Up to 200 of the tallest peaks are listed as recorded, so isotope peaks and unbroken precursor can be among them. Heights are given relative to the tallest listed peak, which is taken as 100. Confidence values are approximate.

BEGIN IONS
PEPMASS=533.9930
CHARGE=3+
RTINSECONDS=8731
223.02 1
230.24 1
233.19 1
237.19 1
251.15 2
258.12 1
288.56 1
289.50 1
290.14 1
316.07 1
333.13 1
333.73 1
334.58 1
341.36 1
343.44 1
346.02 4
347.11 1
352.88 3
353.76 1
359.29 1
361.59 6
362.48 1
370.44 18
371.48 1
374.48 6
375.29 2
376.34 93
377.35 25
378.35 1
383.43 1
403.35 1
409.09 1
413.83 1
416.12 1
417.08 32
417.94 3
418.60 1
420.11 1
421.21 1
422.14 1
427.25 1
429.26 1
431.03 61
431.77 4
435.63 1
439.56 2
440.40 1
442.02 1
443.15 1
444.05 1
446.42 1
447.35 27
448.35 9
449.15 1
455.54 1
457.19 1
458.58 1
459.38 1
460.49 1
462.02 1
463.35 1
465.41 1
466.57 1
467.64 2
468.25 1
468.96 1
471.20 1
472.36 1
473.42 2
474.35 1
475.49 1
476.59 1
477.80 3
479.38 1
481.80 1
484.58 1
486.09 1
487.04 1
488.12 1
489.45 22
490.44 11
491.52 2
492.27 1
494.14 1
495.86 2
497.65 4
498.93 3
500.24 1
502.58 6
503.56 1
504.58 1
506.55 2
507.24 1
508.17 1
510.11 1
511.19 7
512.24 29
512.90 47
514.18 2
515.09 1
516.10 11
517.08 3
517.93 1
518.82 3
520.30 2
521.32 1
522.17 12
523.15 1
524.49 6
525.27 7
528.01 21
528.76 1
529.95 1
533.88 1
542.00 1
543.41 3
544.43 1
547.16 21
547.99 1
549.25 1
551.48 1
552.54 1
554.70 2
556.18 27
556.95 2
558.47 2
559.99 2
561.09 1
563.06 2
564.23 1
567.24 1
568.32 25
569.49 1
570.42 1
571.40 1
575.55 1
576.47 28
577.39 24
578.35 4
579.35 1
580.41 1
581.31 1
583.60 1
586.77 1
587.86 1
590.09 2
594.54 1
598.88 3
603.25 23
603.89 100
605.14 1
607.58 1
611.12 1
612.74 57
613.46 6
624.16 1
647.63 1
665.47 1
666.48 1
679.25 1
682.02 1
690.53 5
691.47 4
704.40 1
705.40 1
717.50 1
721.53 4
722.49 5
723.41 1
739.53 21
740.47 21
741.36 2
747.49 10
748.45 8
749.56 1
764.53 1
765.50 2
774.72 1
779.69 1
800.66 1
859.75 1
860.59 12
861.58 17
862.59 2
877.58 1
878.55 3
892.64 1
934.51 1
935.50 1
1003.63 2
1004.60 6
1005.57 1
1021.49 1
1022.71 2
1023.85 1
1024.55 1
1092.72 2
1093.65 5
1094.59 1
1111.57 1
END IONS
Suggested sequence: [TMT6plex]-VTIM[Oxidation]GIYSIK[TMT6plex] as its M+1 isotope, 0.90
Calculated monoisotopic mass: 1597.9519 Da | Matched intensity: 44% | Order taken from the database: V1-I3
Assigned peaks: 370.44 y4++, 374.48 b5++, 376.34 y1, 377.35 y1 iso1, 431.03 b6++, 489.45 y2, 512.24 b7++, 528.01 parent-H2O+++, 543.41 b3, 544.43 b3 iso1, 547.16 b8-H2O++, 556.18 b8++, 558.47 y3-H2O, 576.47 y3, 612.74 b9++, 690.53 b4, 721.53 y4-H2O, 722.49 y4-NH3, 723.41 y4-NH3 iso1, 739.53 y4, 747.49 b5, 860.59 b6, 1092.72 b8-H2O

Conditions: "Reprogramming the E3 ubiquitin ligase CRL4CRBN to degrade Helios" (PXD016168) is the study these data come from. The sample comes from Homo sapiens. Experimental condition: run type: fraction series; strain: Jurkat; material: cells; health: T-cell acute lymphoblastic leukemia cell line; time: 4 hours; tmt channels: vehicle (DMSO) x3, ALV1 1 µM, ALV2 1 µM; fraction: 11. The proteins had been digested by trypsin. Recorded with CID fragmentation (instrument: Orbitrap Fusion Lumos). The fragment scans are low resolution (about ±0.5 m/z).